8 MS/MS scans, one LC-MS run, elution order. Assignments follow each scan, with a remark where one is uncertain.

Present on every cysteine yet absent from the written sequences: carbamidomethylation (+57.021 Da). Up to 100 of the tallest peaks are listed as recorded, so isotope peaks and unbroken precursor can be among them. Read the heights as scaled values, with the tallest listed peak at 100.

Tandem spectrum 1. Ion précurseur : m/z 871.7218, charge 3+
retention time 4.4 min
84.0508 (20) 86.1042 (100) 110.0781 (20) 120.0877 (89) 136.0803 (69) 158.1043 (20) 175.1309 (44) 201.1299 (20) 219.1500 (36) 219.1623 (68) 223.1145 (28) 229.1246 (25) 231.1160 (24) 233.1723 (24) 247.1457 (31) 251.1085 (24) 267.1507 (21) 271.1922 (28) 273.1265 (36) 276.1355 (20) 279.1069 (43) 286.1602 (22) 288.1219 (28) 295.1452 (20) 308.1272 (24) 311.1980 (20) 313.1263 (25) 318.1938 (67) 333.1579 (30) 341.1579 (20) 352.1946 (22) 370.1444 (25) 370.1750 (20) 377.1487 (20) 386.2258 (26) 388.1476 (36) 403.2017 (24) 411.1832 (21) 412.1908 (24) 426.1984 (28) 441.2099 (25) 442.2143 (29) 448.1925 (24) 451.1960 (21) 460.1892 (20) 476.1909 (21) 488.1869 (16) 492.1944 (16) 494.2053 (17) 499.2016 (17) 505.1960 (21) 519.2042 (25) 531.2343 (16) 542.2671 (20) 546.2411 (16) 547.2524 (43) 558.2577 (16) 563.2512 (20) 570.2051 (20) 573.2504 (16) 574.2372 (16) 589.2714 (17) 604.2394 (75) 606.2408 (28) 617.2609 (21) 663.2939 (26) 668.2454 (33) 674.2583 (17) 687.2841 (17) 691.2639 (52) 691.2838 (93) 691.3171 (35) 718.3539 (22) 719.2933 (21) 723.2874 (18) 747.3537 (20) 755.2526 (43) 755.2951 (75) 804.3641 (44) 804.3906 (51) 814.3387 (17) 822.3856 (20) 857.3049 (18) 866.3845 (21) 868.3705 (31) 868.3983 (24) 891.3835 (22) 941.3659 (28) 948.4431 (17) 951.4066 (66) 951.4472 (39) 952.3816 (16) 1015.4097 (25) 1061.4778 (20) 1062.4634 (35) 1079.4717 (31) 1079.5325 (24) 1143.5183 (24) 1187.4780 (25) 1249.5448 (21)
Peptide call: FVAFGGDGASYDIGLQFISGCM(ox)ER (90%)
Monoisotopic mass: 2612.1676 Da
Stretches of unproven order: F1-V2, F4-A9, S10-D12, I13-L15, G20-C21, M22-R24
Annotated peaks: 451.1960 = y3 +M(ox)ER; 668.2454 = y5 +GC; 755.2951 = y6 +S; 868.3705 = y7 +I; 1015.4097 = y8 +F; 1143.5183 = y9 +Q; 247.1457 = b2 +FV; 318.1938 = b3 +A; 822.3856 = b9; 1187.4780 = b12 +SYD; 286.1602 = y2-H2O; 691.2838 = y6-CH4SO; 499.2016 = y8-H2O++; 563.2512 = y9-H2O++; 951.4472 = y17-H2O++; 229.1246 = b2-H2O; 804.3641 = b9-H2O; 891.3835 = b10-H2O; 219.1500 = a2

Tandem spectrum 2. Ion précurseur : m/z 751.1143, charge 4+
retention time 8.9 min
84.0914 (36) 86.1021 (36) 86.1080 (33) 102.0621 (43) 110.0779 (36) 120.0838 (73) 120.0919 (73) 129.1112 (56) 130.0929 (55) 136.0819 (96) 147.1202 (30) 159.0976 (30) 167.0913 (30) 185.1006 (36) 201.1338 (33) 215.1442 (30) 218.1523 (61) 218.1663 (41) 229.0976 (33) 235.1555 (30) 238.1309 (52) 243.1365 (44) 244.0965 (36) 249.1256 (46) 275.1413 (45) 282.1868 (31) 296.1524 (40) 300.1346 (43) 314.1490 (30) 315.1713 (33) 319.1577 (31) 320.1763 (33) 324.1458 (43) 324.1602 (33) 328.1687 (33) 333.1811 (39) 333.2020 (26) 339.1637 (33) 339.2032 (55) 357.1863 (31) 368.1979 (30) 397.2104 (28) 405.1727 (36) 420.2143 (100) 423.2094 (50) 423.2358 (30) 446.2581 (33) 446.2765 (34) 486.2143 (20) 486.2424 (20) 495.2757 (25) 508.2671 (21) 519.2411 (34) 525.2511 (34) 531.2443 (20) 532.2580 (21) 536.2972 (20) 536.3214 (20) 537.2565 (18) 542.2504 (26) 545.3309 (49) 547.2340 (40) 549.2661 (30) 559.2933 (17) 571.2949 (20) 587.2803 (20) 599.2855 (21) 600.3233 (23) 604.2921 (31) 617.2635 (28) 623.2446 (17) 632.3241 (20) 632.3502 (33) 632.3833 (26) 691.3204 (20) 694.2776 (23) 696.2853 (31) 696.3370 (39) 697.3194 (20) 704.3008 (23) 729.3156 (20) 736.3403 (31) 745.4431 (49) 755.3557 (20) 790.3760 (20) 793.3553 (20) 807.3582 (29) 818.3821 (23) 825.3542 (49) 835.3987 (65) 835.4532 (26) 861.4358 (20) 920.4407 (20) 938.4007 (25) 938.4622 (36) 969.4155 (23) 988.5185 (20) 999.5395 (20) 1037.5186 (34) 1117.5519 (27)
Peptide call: GGNAIWHVPCFAAFPSATENELSVLDAK (99%)
Monoisotopic mass: 3000.4440 Da
Stretches of unproven order: G1-N3, I5-W6, P9-A13, F14-T18, N20-E21, A27-K28
Annotated peaks: 218.1523 = y2 +AK; 333.1811 = y3 +D; 167.0913 = y3++; 446.2581 = y4 +L; 545.3309 = y5 +V; 632.3502 = y6 +S; 745.4431 = y7 +L; 988.5185 = y9 +NE; 1117.5519 = y10 +E; 559.2933 = y10++; 229.0976 = b3 +GGN; 300.1346 = b4 +A; 599.2855 = b6 +IW; 736.3403 = b7 +H; 835.3987 = b8 +V; 691.3204 = b13++; 315.1713 = y3-H2O; 486.2424 = y9-NH3++; 818.3821 = b8-NH3; 571.2949 = a6

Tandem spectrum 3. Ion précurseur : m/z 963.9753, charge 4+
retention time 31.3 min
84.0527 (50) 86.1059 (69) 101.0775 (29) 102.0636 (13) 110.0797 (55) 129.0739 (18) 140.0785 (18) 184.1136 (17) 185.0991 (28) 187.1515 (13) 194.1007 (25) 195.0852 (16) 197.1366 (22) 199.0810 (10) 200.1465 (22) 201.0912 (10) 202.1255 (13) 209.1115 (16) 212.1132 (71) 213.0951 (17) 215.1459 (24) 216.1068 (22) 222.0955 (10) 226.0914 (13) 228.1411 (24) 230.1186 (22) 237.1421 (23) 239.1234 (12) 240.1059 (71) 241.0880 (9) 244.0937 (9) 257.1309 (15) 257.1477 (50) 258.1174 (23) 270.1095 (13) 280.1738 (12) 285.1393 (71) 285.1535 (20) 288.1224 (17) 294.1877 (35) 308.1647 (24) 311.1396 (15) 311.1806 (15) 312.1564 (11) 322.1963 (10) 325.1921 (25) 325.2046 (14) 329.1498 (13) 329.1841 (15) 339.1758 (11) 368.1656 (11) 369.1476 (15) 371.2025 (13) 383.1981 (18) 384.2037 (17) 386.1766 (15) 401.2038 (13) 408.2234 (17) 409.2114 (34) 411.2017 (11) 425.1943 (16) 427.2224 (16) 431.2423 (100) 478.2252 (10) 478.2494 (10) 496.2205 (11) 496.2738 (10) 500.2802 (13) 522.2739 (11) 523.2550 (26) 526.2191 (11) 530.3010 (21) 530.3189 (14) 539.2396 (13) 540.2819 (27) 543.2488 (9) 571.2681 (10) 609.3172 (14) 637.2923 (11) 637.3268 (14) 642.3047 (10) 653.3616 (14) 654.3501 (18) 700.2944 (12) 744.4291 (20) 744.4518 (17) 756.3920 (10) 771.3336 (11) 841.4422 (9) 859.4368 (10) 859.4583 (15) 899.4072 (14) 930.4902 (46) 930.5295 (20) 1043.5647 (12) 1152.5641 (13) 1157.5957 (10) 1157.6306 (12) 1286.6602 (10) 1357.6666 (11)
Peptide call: ETITNLNNSIAHFGTQEQQIQQAENIADTLVHFK (90%)
Monoisotopic mass: 3851.9078 Da
Stretches of unproven order: E1-Q22, H32-K34
Annotated peaks: 431.2423 = y3 +HFK; 530.3010 = y4 +V; 322.1963 = y5++ +L; 744.4291 = y6 +T; 859.4583 = y7 +D; 930.4902 = y8 +A; 1043.5647 = y9 +I; 1157.6306 = y10 +N; 1286.6602 = y11 +E; 1357.6666 = y12 +A; 257.1477 = y4-NH3++; 841.4422 = y7-H2O; 427.2224 = b4-H2O; 654.3501 = b6-H2O; 329.1841 = int ITN; 384.2037 = int VHF; 401.2038 = int IADT; 409.2114 = int SIAH

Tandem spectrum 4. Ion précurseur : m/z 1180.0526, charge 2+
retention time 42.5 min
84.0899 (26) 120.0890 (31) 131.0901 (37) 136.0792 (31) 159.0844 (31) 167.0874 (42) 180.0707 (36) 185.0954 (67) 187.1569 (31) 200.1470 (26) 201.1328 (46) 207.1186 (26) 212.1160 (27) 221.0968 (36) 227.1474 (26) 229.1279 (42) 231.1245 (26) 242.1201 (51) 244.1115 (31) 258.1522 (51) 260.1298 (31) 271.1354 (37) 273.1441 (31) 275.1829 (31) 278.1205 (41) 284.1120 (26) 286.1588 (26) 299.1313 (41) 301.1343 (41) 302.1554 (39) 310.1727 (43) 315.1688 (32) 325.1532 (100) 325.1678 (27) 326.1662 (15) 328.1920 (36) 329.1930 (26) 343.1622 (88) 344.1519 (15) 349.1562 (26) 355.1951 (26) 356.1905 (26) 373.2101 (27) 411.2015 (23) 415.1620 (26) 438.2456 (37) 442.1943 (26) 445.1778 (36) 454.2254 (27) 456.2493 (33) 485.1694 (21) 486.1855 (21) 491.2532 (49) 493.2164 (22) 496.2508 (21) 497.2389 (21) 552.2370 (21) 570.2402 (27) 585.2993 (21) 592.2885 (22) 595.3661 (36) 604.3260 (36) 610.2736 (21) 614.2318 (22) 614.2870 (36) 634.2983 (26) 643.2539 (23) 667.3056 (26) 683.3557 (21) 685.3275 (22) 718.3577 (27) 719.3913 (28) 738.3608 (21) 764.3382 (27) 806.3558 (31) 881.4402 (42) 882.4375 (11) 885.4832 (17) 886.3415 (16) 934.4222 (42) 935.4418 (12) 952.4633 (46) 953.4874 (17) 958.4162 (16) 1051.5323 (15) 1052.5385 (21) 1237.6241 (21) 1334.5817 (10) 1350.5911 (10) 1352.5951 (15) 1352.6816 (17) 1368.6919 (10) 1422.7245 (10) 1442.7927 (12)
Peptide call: SATTLFGSGWNWVAYNLDTQK (90%)
Monoisotopic mass: 2358.1281 Da
Stretches of unproven order: S1-T3, T4-N11, D18-K21
Annotated peaks: 491.2532 = y4; 604.3260 = y5 +L; 718.3577 = y6 +N; 881.4402 = y7 +Y; 952.4633 = y8 +A; 1051.5323 = y9 +V; 1237.6241 = y10 +W; 260.1298 = b3 +SAT; 258.1522 = y2-NH3; 935.4418 = y8-NH3; 1334.5817 = y11-NH3; 667.3056 = y11-H2O++; 934.4222 = y16-H2O++; 242.1201 = b3-H2O; 343.1622 = b4-H2O; 456.2493 = b5-H2O; 445.1778 = int SGWN; 882.4375 = y7 M+1

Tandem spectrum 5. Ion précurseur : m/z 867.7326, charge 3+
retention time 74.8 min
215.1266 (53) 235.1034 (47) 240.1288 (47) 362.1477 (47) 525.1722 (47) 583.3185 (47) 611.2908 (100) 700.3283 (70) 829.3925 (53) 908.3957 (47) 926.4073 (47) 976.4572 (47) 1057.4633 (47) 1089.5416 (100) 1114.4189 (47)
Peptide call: DTISGHWEMMGAPVLFEWGYFK (90%)
Monoisotopic mass: 2600.1868 Da
Stretches of unproven order: D1-H6, W7-E8, M10-V14, W18-K22
Annotated peaks: 700.3283 = y5; 829.3925 = y6 +E; 976.4572 = y7 +F; 1089.5416 = y8 +L; 611.2908 = b6; 926.4073 = b8 +WE; 1057.4633 = b9 +M; 908.3957 = b8-H2O

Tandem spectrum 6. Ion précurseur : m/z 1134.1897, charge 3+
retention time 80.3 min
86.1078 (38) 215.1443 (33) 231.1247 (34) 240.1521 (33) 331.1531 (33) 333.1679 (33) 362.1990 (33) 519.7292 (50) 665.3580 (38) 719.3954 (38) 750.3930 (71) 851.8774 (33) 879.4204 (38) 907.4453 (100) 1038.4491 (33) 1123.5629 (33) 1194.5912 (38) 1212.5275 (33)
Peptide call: RQNEHLEMIASENYTFASVMEAMGSVLTNK (60%)
Annotated peaks: 362.1990 = y3 +TNK; 333.1679 = b5++; 907.4453 = b7 +LE; 1038.4491 = b8 +M; 519.7292 = b8++; 879.4204 = a7

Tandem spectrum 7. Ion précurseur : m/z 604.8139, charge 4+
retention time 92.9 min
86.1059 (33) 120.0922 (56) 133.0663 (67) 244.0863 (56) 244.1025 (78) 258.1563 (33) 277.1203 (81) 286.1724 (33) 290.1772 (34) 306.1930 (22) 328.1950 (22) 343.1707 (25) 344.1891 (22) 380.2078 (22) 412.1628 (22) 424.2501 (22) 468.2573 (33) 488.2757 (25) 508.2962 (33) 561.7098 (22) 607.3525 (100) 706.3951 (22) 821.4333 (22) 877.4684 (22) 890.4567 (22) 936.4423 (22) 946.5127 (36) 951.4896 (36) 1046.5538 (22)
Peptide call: DQVSGLLHTIELSSDDVFEAIK (90%)
Monoisotopic mass: 2415.2169 Da
Stretches of unproven order: D1-Q2, S4-T9, I10-S14, F18-K22
Annotated peaks: 607.3525 = y5; 706.3951 = y6 +V; 821.4333 = y7 +D; 936.4423 = y8 +D; 244.0863 = b2 +DQ; 343.1707 = b3 +V; 951.4896 = b9; 412.1628 = b4-H2O; 1046.5538 = b10-H2O

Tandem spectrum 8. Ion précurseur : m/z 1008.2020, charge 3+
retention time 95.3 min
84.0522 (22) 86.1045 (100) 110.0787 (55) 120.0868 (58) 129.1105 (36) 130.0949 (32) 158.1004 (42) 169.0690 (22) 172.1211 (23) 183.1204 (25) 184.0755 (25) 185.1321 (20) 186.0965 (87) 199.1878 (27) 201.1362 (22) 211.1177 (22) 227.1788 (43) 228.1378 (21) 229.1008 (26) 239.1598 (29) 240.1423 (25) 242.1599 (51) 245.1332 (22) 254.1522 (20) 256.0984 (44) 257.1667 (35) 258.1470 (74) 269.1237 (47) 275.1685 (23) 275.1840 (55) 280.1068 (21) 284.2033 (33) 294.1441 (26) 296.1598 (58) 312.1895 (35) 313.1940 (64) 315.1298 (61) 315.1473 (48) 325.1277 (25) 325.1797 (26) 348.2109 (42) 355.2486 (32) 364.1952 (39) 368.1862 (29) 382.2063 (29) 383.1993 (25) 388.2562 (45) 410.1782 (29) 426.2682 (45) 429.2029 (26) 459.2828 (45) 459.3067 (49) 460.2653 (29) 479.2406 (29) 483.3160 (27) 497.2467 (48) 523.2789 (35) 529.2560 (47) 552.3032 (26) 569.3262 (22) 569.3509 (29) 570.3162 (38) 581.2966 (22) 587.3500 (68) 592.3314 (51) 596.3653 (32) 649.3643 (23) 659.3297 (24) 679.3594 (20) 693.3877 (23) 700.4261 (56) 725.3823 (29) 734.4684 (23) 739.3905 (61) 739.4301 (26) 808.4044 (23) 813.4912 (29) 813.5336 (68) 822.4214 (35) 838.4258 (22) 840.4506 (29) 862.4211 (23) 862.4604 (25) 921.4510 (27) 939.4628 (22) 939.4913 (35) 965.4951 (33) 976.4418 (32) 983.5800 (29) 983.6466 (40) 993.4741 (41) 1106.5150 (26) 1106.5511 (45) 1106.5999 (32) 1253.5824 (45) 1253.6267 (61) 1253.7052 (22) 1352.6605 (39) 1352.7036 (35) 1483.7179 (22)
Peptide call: NAEVTPLHMLFVMLNNSQGILIQALQK (99%)
Monoisotopic mass: 3021.6144 Da
Stretches of unproven order: N1-E3, V4-L7, L14-Q18, G19-I20, Q26-K27
Annotated peaks: 275.1685 = y2 +QK; 388.2562 = y3 +L; 459.2828 = y4 +A; 587.3500 = y5 +Q; 700.4261 = y6 +I; 813.5336 = y7 +L; 983.6466 = y9 +GI; 315.1298 = b3 +NAE; 725.3823 = b7; 862.4604 = b8 +H; 993.4741 = b9 +M; 497.2467 = b9++; 1106.5511 = b10 +L; 1253.6267 = b11 +F; 1352.7036 = b12 +V; 1483.7179 = b13 +M; 258.1470 = y2-NH3; 570.3162 = y5-NH3; 976.4418 = b9-NH3; 965.4951 = a9; 312.1895 = int TPL; 426.2682 = int LIQA; 429.2029 = int LNNS; 479.2406 = int PLHM; 529.2560 = int HMLF; 592.3314 = int PLHML; 739.3905 = int PLHMLF

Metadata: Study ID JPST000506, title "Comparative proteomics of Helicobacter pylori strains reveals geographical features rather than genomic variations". Experimental condition: organism: Helicobacter pylori. Proteolytic enzyme: trypsin.